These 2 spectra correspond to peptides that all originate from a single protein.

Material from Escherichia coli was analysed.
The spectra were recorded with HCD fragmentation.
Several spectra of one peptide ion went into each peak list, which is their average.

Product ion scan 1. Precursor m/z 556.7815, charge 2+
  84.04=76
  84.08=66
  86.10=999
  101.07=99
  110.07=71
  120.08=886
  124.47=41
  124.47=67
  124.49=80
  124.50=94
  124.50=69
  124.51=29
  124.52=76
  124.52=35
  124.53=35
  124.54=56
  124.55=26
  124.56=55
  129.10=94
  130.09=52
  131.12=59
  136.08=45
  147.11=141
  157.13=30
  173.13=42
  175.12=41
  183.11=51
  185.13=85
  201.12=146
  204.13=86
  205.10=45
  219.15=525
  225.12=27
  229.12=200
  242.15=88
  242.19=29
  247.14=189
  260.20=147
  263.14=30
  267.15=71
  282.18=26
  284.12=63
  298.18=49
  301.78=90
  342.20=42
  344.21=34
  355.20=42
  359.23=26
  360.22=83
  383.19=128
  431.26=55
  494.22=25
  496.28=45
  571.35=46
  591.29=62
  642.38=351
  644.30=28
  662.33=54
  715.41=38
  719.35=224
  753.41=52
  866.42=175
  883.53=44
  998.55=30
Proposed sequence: VFFGAC[+57.0215]AGVGK (prob. 0.99)
Peak identities:
147.11  y1
204.13  y2
360.22  y4
431.26  y5
591.29  y6
662.33  y7
719.35  y8
866.42  y9
247.14  b2
129.10  y1-H2O
130.09  y1-NH3
219.15  a2
84.08  imm. K-NH3
120.08  imm. F

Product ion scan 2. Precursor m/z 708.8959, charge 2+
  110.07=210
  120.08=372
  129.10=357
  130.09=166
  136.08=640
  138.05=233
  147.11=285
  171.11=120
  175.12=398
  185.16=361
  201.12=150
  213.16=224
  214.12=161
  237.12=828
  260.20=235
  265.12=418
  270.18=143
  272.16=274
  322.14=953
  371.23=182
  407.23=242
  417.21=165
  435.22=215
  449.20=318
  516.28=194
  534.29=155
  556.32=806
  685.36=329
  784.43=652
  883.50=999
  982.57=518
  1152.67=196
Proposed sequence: TYGLVVVEPGNLR (prob. 0.99)
Peak identities:
175.12  y1
556.32  y5
685.36  y6
784.43  y7
883.50  y8
982.57  y9
1152.67  y11
265.12  b2
322.14  b3
435.22  b4
534.29  b5
417.21  b4-H2O
516.28  b5-H2O
237.12  a2
407.23  a4
171.11  GL internal
185.16  LV-CO internal
213.16  LV internal
270.18  GLV internal
136.08  imm. Y

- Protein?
  Sensor protein KdpD (kdpD, P21865).

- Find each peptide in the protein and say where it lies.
  VFFGACAGVGK (27-37), TYGLVVVEPGNLR (608-620).

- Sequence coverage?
  Residue count: 24 covered of 894 total (3%).